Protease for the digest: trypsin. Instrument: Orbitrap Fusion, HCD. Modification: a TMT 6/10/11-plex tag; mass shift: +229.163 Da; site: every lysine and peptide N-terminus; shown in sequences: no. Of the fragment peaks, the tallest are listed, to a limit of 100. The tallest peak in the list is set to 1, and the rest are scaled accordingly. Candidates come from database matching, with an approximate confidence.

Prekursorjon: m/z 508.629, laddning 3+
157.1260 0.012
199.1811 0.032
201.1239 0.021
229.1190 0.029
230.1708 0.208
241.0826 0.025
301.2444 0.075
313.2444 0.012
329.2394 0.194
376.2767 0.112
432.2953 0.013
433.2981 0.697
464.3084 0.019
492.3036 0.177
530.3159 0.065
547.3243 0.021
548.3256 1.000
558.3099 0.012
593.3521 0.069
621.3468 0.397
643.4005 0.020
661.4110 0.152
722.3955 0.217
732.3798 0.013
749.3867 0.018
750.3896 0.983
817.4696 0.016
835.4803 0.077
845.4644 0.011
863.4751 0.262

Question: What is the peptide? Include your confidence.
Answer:
* YVEELLGDK | 85%
* YVEELLDGK | 10%
The peaks leave doubt about the order of one residue pair.

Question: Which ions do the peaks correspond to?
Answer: 201.1239 internal VE-CO, 229.1190 internal VE, 230.1708 tag ion, 376.2767 y1, 464.3084 a2, 492.3036 b2, 530.3159 y3-H2O, 548.3256 y3, 593.3521 a3, 621.3468 b3, 643.4005 y4-H2O, 661.4110 y4, 722.3955 a4, 732.3798 b4-H2O, 750.3896 b4, 835.4803 a5, 845.4644 b5-H2O, 863.4751 b5